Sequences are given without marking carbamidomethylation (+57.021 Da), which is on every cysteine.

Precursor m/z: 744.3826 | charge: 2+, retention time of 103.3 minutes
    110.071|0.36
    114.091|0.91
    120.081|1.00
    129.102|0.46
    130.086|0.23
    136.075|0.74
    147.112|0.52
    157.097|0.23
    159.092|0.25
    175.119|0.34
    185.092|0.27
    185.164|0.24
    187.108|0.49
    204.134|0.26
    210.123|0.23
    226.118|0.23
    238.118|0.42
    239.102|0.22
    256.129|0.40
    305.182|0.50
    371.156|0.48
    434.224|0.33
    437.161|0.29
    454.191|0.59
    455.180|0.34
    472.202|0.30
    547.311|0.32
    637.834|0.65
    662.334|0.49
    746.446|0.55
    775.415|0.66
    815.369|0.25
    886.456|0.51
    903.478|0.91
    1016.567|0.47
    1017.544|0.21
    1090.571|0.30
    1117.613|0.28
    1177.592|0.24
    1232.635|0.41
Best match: [+42.0106]-VNDTIQIDLETGK 0.99
Modified residues: acetylation on the N-terminus | Molecular formula: C63H106N16O25 | Mass error: -0.6 ppm | Intensity explained: 62% | Source protein: Small ribosomal subunit protein eS4, X isoform (RPS4X, P62701) | Protein positions: 156-168 | Taxon: Homo sapiens | Order taken from the database: V1-N2
Fragment assignments: y8+ at 903.478, a1+ at 114.091, y7+ at 775.415, b4-H2O+ at 454.191, y1+ at 147.112, y8-NH3+ at 886.456, y3+ at 305.182, y2-NH3+ at 187.108, y6+ at 662.334, b3+ at 371.156, y9+ at 1016.567, y1-H2O+ at 129.102, b2-H2O+ at 238.118, y11+ at 1232.635, b2+ at 256.129, b4-NH3+ at 455.180, y4+ at 434.224, y5+ at 547.311, b4+ at 472.202, y10+ at 1117.613, y2+ at 204.134, y1-NH3+ at 130.086, b2-NH3+ at 239.102

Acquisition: This one is from Homo sapiens. The sample: material: cultured cells; medium: RPMI 1640 with 10% fetal calf serum. Protease: trypsin. Note that fragmentation was by HCD.